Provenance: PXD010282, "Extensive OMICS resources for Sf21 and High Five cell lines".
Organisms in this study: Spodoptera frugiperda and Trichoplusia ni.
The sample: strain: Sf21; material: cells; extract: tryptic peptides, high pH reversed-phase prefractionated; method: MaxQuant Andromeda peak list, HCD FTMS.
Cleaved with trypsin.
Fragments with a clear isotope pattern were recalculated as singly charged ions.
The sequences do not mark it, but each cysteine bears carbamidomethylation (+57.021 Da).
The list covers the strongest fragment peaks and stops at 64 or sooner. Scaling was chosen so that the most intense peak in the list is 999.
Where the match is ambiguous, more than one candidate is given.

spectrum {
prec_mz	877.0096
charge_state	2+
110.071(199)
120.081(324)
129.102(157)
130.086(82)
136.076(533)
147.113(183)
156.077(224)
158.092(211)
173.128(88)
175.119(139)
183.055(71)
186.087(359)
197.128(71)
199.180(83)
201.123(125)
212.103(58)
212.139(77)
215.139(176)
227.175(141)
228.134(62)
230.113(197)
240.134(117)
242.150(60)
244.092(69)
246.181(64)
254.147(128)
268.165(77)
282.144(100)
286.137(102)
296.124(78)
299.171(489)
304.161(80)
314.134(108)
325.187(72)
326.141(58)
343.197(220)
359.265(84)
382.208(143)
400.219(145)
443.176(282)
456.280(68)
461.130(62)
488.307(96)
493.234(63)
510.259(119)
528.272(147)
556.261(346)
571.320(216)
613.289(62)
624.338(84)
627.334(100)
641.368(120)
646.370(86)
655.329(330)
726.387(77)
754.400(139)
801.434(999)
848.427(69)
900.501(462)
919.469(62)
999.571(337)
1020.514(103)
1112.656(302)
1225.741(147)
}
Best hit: NALTQLLVVPSEELVK (prob. 0.99)
Error: +0.8 ppm
Bonds covered: 12 of 15
Observed mass: 1752.005 Da
Assigned peaks:
129.10	y(1)-H2O
130.09	y(1)-NH3
147.11	y(1)
158.09	a(2)
186.09	b(2)
197.13	int. VP
199.18	int. LL-CO
212.10	int. TQ-H2O
215.14	int. LT
227.18	int. LL
230.11	int. TQ
242.15	int. QL
246.18	y(2)
282.14	b(3)-NH3
296.12	int. PSE-H2O
299.17	b(3)
314.13	int. PSE
325.19	int. LTQ-H2O
343.20	int. LTQ
359.27	y(3)
382.21	b(4)-H2O
400.22	b(4)
443.18	int. PSEE
456.28	int. LTQL
488.31	y(4)
528.27	b(5)
556.26	int. PSEEL
624.34	b(6)-NH3
655.33	int. PSEELV
801.43	y(7)
900.50	y(8)
999.57	y(9)
1112.66	y(10)
1225.74	y(11)